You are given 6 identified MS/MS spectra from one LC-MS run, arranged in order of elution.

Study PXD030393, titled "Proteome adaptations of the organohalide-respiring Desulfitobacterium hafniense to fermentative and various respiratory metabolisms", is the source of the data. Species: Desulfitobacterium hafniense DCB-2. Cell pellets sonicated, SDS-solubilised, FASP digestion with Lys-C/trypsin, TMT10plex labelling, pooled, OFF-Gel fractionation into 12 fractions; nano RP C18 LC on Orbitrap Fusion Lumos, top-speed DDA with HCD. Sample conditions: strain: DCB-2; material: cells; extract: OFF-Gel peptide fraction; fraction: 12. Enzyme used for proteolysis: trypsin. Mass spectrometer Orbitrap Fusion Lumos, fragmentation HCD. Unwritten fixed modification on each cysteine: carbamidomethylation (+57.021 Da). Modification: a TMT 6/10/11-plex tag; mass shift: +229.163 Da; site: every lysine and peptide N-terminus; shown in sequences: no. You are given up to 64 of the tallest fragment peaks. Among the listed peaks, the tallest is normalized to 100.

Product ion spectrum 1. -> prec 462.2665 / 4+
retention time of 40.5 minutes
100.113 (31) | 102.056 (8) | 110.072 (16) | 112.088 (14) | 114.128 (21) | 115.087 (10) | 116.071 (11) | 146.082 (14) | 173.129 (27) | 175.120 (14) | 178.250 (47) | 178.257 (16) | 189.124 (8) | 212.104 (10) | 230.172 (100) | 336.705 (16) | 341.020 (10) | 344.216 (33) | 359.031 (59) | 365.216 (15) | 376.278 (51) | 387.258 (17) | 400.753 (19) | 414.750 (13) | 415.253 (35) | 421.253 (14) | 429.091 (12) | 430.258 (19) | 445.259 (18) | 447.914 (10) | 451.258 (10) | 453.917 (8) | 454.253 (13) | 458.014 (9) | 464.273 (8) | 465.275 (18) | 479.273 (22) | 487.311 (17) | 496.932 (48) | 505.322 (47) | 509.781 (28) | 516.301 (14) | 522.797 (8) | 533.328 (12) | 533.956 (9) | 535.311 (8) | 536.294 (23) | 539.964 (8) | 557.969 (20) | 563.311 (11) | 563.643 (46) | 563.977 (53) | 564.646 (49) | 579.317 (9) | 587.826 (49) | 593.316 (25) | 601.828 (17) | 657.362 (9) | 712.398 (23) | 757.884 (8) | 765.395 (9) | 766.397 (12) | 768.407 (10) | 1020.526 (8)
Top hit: NATRGVENNREK (0.99)
Marked peaks:
* 376.278 = y1
* 505.322 = y2
* 445.259 = y5^2
* 509.781 = y6^2
* 587.826 = y8^2
* 344.216 = b1
* 415.253 = b2
* 516.301 = b3
* 336.705 = b4^2
* 365.216 = b5^2
* 414.750 = b6^2
* 479.273 = b7^2
* 536.294 = b8^2
* 593.316 = b9^2
* 447.914 = b10^3
* 487.311 = y2-H2O
* 579.317 = y8-NH3^2
* 657.362 = y9-NH3^2
* 712.398 = b5-NH3
* 387.258 = a2
* 458.014 = precursor-NH3^4
* 102.056 = imm(E)
* 112.088 = imm(R-NH3)
* 230.172 = cleaved tag

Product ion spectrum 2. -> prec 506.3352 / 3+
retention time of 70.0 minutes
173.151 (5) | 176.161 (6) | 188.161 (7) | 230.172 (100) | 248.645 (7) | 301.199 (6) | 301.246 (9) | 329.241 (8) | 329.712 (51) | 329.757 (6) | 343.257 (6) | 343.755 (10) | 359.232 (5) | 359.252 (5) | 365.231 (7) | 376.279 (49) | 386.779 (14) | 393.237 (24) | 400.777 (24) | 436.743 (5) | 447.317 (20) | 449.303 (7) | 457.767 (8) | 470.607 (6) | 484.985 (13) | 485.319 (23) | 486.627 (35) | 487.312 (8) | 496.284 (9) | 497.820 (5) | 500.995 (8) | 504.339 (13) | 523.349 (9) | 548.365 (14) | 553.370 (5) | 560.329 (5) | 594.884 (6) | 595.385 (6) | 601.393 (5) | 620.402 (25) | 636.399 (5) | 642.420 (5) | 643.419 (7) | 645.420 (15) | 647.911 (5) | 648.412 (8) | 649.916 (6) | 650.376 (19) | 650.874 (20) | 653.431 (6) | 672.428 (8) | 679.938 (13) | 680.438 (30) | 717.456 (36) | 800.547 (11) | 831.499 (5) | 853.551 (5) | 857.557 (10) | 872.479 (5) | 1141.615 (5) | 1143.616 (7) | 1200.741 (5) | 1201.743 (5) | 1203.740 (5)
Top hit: VKNPPFK (0.99)
Marked peaks:
* 376.279 = y1
* 523.349 = y2
* 620.402 = y3
* 717.456 = y4
* 359.232 = y4^2
* 831.499 = y5
* 594.884 = y6^2
* 329.241 = b1
* 343.755 = b2^2
* 800.547 = b3
* 400.777 = b3^2
* 449.303 = b4^2
* 359.252 = y1-NH3
* 301.246 = a1
* 230.172 = cleaved tag
* 595.385 = y6^2+i

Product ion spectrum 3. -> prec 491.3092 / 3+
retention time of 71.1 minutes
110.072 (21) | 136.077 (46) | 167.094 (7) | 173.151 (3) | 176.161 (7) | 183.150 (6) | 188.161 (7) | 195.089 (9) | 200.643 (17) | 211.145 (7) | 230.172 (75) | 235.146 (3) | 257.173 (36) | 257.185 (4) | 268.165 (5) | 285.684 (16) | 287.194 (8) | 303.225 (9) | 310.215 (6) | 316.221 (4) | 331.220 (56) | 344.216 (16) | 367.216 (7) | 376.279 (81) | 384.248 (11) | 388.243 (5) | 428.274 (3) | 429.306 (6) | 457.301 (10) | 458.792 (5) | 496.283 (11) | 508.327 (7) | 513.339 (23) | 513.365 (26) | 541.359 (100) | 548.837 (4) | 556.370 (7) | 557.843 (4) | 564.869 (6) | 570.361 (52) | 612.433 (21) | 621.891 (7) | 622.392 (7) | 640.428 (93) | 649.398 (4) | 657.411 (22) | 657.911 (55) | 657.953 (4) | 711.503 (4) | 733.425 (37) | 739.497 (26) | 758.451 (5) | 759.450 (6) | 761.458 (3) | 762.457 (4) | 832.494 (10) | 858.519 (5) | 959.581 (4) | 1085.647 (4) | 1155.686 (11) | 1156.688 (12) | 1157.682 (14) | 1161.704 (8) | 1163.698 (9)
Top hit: TPIVVYGHK (0.99)
Marked peaks:
* 376.279 = y1
* 513.339 = y2
* 257.173 = y2^2
* 570.361 = y3
* 285.684 = y3^2
* 733.425 = y4
* 367.216 = y4^2
* 832.494 = y5
* 331.220 = b1
* 428.274 = b2
* 541.359 = b3
* 640.428 = b4
* 739.497 = b5
* 959.581 = b7
* 303.225 = a1
* 513.365 = a3
* 612.433 = a4
* 711.503 = a5
* 167.094 = int GH-CO
* 183.150 = int PI-CO
* 195.089 = int GH
* 211.145 = int PI
* 310.215 = int PIV
* 110.072 = imm(H)
* 136.077 = imm(Y)
* 230.172 = cleaved tag

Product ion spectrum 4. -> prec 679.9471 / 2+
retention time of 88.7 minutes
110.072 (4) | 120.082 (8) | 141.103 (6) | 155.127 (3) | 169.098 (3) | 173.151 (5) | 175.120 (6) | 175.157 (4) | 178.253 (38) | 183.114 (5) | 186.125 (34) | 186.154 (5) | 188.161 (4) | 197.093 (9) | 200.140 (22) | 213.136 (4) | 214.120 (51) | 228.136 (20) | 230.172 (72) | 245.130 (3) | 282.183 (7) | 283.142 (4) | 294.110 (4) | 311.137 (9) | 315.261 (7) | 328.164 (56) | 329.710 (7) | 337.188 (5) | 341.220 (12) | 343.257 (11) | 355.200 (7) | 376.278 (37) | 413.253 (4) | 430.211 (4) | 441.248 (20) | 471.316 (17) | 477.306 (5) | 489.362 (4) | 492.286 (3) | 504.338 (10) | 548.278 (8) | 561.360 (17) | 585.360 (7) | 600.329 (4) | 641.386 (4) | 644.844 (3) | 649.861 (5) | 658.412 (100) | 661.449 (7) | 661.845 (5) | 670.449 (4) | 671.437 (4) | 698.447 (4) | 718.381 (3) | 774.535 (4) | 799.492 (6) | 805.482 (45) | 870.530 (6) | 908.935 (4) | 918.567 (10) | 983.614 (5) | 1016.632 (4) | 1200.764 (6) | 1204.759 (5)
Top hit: IQNLTAIK (0.99)
Marked peaks:
* 376.278 = y1
* 489.362 = y2
* 661.449 = y4
* 774.535 = y5
* 1016.632 = y7
* 343.257 = b1
* 471.316 = b2
* 585.360 = b3
* 698.447 = b4
* 799.492 = b5
* 870.530 = b6
* 983.614 = b7
* 315.261 = a1
* 670.449 = a4
* 671.437 = precursor-NH3^2
* 230.172 = cleaved tag

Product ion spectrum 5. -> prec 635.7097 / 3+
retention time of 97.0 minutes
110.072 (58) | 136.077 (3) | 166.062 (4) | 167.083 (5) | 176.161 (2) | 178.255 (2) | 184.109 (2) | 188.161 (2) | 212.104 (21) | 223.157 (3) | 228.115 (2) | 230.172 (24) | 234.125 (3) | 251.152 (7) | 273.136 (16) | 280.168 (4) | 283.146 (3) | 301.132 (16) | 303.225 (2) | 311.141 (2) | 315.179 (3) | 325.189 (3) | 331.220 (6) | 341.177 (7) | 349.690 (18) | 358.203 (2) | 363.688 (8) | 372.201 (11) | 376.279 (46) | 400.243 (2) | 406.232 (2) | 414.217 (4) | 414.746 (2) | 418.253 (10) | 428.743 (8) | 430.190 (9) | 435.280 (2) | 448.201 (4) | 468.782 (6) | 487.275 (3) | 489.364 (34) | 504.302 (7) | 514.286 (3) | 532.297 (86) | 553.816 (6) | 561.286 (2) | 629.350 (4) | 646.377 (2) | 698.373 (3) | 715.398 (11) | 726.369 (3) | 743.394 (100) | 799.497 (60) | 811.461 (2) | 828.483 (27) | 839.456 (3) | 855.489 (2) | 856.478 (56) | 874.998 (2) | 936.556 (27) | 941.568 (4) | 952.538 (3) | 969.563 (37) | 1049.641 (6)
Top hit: TSNPNIIHYFIK (0.99)
Marked peaks:
* 376.279 = y1
* 489.364 = y2
* 799.497 = y4
* 936.556 = y5
* 468.782 = y5^2
* 1049.641 = y6
* 331.220 = b1
* 418.253 = b2
* 532.297 = b3
* 629.350 = b4
* 743.394 = b5
* 856.478 = b6
* 969.563 = b7
* 553.816 = b8^2
* 400.243 = b2-H2O
* 514.286 = b3-H2O
* 726.369 = b5-NH3
* 839.456 = b6-NH3
* 952.538 = b7-NH3
* 303.225 = a1
* 504.302 = a3
* 715.398 = a5
* 828.483 = a6
* 941.568 = a7
* 184.109 = int NP-CO
* 212.104 = int NP
* 223.157 = int IH-CO
* 251.152 = int IH
* 273.136 = int HY-CO
* 283.146 = int YF-CO
* 301.132 = int HY
* 311.141 = int YF
* 325.189 = int PNI
* 414.217 = int IHY
* 448.201 = int HYF
* 561.286 = int IHYF
* 110.072 = imm(H)
* 136.077 = imm(Y)
* 230.172 = cleaved tag

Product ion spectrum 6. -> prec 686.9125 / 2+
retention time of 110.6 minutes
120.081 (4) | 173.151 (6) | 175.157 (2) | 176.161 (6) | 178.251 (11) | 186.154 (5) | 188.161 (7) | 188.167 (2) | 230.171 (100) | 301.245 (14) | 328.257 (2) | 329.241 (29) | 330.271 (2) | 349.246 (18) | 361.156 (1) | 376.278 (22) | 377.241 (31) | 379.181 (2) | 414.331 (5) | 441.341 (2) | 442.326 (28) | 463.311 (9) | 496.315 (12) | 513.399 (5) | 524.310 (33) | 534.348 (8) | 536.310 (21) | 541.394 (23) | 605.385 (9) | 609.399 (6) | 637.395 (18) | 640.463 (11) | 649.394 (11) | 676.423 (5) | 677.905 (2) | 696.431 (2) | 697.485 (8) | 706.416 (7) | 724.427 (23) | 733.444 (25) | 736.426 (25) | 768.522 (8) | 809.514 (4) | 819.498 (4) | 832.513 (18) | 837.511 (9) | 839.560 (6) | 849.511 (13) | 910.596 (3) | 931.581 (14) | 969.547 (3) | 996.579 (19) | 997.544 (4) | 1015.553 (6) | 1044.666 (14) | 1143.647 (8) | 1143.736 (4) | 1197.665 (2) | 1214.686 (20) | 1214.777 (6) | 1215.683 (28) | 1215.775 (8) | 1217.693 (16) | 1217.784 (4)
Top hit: FFLSLCK (0.99)
Marked peaks:
* 376.278 = y1
* 536.310 = y2
* 649.394 = y3
* 736.426 = y4
* 849.511 = y5
* 996.579 = y6
* 377.241 = b1
* 524.310 = b2
* 637.395 = b3
* 724.427 = b4
* 837.511 = b5
* 997.544 = b6
* 706.416 = b4-H2O
* 819.498 = b5-H2O
* 349.246 = a1
* 496.315 = a2
* 609.399 = a3
* 696.431 = a4
* 809.514 = a5
* 969.547 = a6
* 677.905 = precursor-H2O^2
* 361.156 = int SLC
* 120.081 = imm(F)
* 230.171 = cleaved tag